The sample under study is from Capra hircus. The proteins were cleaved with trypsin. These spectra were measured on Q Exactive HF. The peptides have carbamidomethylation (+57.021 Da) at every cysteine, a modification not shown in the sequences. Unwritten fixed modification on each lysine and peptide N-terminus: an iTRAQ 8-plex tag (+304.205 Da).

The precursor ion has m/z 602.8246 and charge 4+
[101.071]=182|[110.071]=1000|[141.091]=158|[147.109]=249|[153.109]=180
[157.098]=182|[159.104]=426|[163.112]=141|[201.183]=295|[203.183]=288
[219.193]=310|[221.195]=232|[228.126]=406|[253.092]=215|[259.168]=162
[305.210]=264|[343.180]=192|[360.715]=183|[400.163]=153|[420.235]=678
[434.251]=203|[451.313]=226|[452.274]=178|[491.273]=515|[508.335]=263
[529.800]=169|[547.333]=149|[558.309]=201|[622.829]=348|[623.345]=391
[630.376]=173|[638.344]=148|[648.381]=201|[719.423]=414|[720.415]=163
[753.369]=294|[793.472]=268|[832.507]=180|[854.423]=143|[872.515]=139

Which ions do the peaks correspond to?
immonium H = 110.071, b8^2+ = 622.829, b4 = 793.472, cleaved tag = 305.210, y2 = 508.335, y1 = 451.313, b7^2+ = 558.309, y4^2+ = 360.715, immonium Q = 101.071, b1 = 452.274, b6^2+ = 529.800, y4 = 720.415, y9-18^2+ = 638.344

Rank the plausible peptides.
FLLDHQGELFPSPDGK [fairly confident, 90%]

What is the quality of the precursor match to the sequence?
Theory gives m/z 602.8322; the error is then -12.6 ppm.

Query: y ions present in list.
y1, y2 and y4.

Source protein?
Rho GTPase activating protein 1 (ARHGAP1, A0A452FMP2), residues 422 to 437.

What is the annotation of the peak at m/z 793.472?
m/z 793.472 is identified as b4, representing the first 4 residues (FLLD), charge 1+.